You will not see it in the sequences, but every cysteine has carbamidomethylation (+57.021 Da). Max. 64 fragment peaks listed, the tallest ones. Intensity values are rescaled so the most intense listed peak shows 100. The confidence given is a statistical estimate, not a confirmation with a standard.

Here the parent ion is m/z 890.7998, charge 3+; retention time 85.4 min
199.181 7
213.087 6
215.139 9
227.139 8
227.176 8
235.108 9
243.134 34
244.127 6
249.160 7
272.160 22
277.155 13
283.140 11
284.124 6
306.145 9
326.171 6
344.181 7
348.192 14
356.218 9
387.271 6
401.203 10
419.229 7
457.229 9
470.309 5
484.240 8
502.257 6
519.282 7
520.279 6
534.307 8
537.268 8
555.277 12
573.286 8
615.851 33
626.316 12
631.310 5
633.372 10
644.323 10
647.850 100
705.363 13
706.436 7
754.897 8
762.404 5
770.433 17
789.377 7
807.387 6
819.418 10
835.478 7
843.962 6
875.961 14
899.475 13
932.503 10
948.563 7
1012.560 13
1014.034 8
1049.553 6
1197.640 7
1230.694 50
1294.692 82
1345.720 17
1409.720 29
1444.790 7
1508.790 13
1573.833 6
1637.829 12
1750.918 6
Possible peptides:
* SALETAAYLLEVDPGQLEHVM[Oxidation]LVR, 99%
Modifications: oxidation on M21
Calculated monoisotopic mass: 2669.3735 Da
Precursor error: +1.5 ppm
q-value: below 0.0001
Source protein: Unconventional myosin IB (EHI_110810, C4LUC7)
Residues: 314-337
Measured neutral mass: 2669.378 Da
Ions assigned: y11 2+ at 647.85, y11 at 1294.69, y11-CH4SO at 1230.69, int. LE at 243.13, y11-CH4SO 2+ at 615.85, y12 at 1409.72, b3 at 272.16, y12-CH4SO at 1345.72, y6 at 770.43, int. AYL at 348.19, y15 2+ at 875.96, y13 at 1508.79, int. YL at 277.16, y8 at 1012.56, y12 2+ at 705.36, y7 at 899.48, y14 at 1637.83, b7-H2O at 626.32, b6-H2O at 555.28, int. PGQ at 283.14, y14 2+ at 819.42, y5 at 633.37, b7 at 644.32, b4 at 401.20, y16 2+ at 932.50, int. LEVD at 457.23, int. AY at 235.11, int. LE-CO at 215.14, int. LLE at 356.22, int. AAY at 306.15, y17 2+ at 1014.03, y13 2+ at 754.90, b5-H2O at 484.24, y4 at 534.31, int. LL at 227.18, b6 at 573.29, y7-CH4SO at 835.48, int. LL-CO at 199.18, int. LET at 344.18, int. AAYL at 419.23, int. YL-CO at 249.16, b8-H2O at 789.38, y10 at 1197.64, y13-CH4SO at 1444.79, y6-CH4SO at 706.44, int. YLLE at 519.28, y8-CH4SO at 948.56, y14-CH4SO at 1573.83, y15 at 1750.92, y15-CH4SO 2+ at 843.96, y18 2+ at 1049.55, b8 at 807.39, int. TAA at 244.13, int. DP at 213.09, y3 at 387.27, int. LET-H2O at 326.17, y4-CH4SO at 470.31

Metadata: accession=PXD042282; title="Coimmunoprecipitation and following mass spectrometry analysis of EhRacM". Sample from Entamoeba histolytica HM-1:IMSS. Sample details: strain: HM-1:IMSS; material: trophozoites; genotype: HA-EhRacM overexpression; treatment: DSP crosslinking; medium: BIS medium; extract: anti-HA co-immunoprecipitation eluate. Digestion protease: trypsin. Instrument = Orbitrap Fusion Lumos.